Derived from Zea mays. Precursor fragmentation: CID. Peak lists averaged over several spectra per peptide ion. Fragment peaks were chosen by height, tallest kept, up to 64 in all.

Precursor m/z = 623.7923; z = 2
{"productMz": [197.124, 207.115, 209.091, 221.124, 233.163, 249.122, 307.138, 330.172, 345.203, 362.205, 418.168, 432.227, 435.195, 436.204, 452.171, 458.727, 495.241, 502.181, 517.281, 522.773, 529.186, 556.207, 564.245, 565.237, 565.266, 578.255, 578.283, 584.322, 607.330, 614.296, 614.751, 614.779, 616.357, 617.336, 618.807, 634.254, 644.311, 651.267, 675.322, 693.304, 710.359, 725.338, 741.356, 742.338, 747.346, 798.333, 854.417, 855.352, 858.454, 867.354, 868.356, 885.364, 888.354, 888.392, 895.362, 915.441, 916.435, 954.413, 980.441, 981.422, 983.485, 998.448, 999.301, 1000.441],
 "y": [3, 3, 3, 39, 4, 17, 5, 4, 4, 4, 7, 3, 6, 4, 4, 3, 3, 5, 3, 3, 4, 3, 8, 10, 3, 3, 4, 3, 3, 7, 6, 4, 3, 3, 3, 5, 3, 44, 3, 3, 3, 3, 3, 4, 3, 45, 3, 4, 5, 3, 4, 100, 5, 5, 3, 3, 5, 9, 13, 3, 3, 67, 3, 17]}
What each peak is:
- 307.138: y2+
- 435.195: y3+
- 651.267: y5+
- 798.333: y6+
- 885.364: y7+
- 998.448: y8+
- 249.122: b2+
- 362.205: b3+
- 418.168: y3-NH3+
- 867.354: y7-H2O+
- 980.441: y8-H2O+
- 981.422: y8-NH3+
- 578.283: b5-H2O+
- 221.124: a2+
- 614.779: p-H2O++
- 868.356: y7-H2O+ isotope
ID: TFLSFSEQC[+57.0215]K [high]
Modifications: carbamidomethylation on C9 | Molecular formula: C55H83N13O18S | Calculated monoisotopic mass: 1245.5700 Da | Intensity explained: 65%